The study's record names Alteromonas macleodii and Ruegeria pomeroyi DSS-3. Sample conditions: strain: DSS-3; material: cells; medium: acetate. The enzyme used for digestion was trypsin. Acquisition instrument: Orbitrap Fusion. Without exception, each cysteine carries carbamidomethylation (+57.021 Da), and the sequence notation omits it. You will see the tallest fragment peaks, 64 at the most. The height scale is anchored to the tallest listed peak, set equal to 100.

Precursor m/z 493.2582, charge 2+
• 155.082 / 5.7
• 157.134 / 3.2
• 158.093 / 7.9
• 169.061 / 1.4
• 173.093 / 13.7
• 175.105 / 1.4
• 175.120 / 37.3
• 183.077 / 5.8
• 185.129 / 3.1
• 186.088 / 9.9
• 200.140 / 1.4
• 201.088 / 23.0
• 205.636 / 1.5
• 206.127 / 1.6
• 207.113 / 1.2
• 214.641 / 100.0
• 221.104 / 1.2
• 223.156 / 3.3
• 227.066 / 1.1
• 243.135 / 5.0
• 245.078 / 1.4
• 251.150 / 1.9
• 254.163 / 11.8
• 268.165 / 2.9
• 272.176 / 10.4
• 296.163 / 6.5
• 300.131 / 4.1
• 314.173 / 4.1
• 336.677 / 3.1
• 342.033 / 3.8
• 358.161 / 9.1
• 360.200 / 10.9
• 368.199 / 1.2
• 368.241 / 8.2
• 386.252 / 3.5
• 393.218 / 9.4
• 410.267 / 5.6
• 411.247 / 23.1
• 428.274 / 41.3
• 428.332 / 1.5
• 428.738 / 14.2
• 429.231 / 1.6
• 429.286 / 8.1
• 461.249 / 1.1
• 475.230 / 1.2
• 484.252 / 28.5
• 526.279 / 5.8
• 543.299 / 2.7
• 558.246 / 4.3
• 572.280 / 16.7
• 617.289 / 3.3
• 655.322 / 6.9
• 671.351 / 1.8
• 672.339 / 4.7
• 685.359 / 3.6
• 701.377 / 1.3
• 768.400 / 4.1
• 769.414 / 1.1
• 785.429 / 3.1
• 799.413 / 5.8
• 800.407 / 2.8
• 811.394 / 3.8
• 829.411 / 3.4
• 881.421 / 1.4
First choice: EALEDPRR (0.99)
Modified residues: none
Calculated monoisotopic mass: 984.4989 Da
Backbone bonds with an ion: 6 of 7
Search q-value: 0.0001
Protein: Dihydrolipoyllysine-residue succinyltransferase component of 2-oxoglutarate dehydrogenase complex (sucB, Q5LXC8)
Organism: Ruegeria pomeroyi
Order not fixed by the main ion series: P6-R7
Labelled peaks:
• 155.082 / 5.7 = ?
• 157.134 / 3.2 = internal AL-CO
• 158.093 / 7.9 = y1-NH3
• 169.061 / 1.4 = ?
• 173.093 / 13.7 = a2
• 175.105 / 1.4 = ?
• 175.120 / 37.3 = y1
• 183.077 / 5.8 = b2-H2O
• 185.129 / 3.1 = internal AL
• 186.088 / 9.9 = ?
• 200.140 / 1.4 = ?
• 201.088 / 23.0 = b2
• 205.636 / 1.5 = ?
• 206.127 / 1.6 = ?
• 207.113 / 1.2 = ?
• 214.641 / 100.0 = ?
• 221.104 / 1.2 = ?
• 223.156 / 3.3 = ?
• 227.066 / 1.1 = internal ED-H2O
• 243.135 / 5.0 = internal LE
• 245.078 / 1.4 = internal ED
• 251.150 / 1.9 = ?
• 254.163 / 11.8 = internal PR
• 268.165 / 2.9 = ?
• 272.176 / 10.4 = ?
• 296.163 / 6.5 = b3-H2O
• 300.131 / 4.1 = ?
• 314.173 / 4.1 = b3
• 336.677 / 3.1 = y5 2+
• 342.033 / 3.8 = ?
• 358.161 / 9.1 = internal LED
• 360.200 / 10.9 = ?
• 368.199 / 1.2 = ?
• 368.241 / 8.2 = ?
• 386.252 / 3.5 = ?
• 393.218 / 9.4 = y6 2+
• 410.267 / 5.6 = ?
• 411.247 / 23.1 = y3-NH3
• 428.274 / 41.3 = y3
• 428.332 / 1.5 = ?
• 428.738 / 14.2 = y7 2+
• 429.231 / 1.6 = ?
• 429.286 / 8.1 = ?
• 461.249 / 1.1 = ?
• 475.230 / 1.2 = ?
• 484.252 / 28.5 = precursor-H2O 2+
• 526.279 / 5.8 = y4-NH3
• 543.299 / 2.7 = y4
• 558.246 / 4.3 = b5
• 572.280 / 16.7 = ?
• 617.289 / 3.3 = ?
• 655.322 / 6.9 = y5-NH3
• 671.351 / 1.8 = ?
• 672.339 / 4.7 = y5
• 685.359 / 3.6 = ?
• 701.377 / 1.3 = ?
• 768.400 / 4.1 = y6-NH3
• 769.414 / 1.1 = ?
• 785.429 / 3.1 = y6
• 799.413 / 5.8 = ?
• 800.407 / 2.8 = ?
• 811.394 / 3.8 = b7
• 829.411 / 3.4 = ?
• 881.421 / 1.4 = ?